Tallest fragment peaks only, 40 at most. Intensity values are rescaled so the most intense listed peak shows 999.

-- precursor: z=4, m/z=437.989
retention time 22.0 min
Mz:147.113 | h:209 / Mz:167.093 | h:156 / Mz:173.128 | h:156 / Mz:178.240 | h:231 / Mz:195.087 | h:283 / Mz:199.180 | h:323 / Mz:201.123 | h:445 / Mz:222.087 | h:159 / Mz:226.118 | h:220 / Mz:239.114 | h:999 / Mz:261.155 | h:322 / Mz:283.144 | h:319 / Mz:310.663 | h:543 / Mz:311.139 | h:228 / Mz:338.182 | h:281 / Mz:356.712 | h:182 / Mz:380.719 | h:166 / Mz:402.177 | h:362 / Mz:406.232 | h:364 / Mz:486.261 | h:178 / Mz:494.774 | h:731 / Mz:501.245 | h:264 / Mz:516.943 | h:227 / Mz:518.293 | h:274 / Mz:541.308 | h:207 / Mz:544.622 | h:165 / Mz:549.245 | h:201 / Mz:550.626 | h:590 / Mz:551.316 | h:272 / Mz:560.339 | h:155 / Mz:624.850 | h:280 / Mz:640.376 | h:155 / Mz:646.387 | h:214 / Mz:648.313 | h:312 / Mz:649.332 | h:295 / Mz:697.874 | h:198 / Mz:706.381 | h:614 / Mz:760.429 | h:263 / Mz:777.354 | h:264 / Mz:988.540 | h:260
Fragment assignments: 147.113 = y1 +K | 261.155 = y2 +N | 518.293 = y4 +KE | 646.387 = y5 +K | 760.429 = y6 +N | 380.719 = y6 2+ | 988.540 = y8 +DL | 494.774 = y8 2+ | 551.316 = y9 2+ +I | 624.850 = y10 2+ +F | 706.381 = y11 2+ +Y | 516.943 = y12 3+ +H | 550.626 = y13 3+ +T | 201.123 = b2 +VT | 338.182 = b3 +H | 501.245 = b4 +Y | 648.313 = b5 +F | 697.874 = y11-NH3 2+ | 173.128 = a2 | 239.114 = internal TH | 283.144 = internal YF-CO | 311.139 = internal YF | 402.177 = internal THY | 549.245 = internal THYF
Best candidate: VTHYFIDLNKKENK
How sure: confident, 99%
Mods: none | Elemental formula: C80H125N21O23 | Intensity explained: 68% | Source protein: Phytanoyl-CoA hydroxylase-interacting protein (PHYHIP, Q92561) | Species: Homo sapiens | Measured neutral mass: 1747.927 Da

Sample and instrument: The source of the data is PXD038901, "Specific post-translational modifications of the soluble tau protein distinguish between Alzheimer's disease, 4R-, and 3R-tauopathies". Source organism: Homo sapiens. Conditions of this sample: material: post mortem brain cortex. Protease used: trypsin. Spectra were recorded on Orbitrap Fusion Lumos using HCD fragmentation.